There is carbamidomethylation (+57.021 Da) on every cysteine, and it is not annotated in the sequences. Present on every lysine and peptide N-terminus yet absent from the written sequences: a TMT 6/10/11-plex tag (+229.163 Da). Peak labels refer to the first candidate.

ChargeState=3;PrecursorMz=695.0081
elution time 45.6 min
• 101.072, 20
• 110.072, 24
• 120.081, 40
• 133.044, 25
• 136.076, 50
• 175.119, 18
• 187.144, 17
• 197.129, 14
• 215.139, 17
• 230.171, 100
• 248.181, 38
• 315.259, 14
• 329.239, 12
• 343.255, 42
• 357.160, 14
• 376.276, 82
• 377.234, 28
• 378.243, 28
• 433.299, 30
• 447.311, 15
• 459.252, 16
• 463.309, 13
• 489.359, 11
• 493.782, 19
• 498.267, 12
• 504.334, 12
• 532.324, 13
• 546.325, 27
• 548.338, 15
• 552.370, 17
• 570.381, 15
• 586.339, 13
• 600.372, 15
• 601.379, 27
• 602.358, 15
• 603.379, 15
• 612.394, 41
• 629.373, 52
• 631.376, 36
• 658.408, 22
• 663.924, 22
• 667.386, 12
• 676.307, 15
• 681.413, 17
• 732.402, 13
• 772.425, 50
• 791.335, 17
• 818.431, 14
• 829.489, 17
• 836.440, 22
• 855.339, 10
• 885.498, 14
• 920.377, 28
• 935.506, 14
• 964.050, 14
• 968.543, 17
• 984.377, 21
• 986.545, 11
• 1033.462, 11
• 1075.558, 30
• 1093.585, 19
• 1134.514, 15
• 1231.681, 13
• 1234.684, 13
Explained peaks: {"cleaved tag": 230.171, "b5": 772.425, "b1": 343.255, "b4": 612.394, "y8-CH4SO": 920.377, "C(cam) immonium": 133.044, "y8": 984.377, "y1": 175.119, "b7-H2O": 968.543, "y7-CH4SO": 791.335, "y6-CH4SO": 676.307, "y10-CH4SO": 1134.514, "b6": 885.498, "a1": 315.259, "b7": 986.545, "y9-CH4SO": 1033.462, "y7": 855.339}
Best match: IPTACITIEDAEM[Oxidation]MSR, probability 50% or IPTACITIEDAEMM[Oxidation]SR, probability 50%
The site of the modification is ambiguous.
Neutral mass: 2082.002 Da

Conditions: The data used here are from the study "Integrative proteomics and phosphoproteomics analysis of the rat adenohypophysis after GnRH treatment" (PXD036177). The sample comes from Rattus norvegicus. Sample details: material: adenohypophysis; multiplexed conditions: negative control and GnRH (gonadorelin) treated. Protein cleavage by trypsin. Instrument: Q Exactive HF; fragmentation: HCD.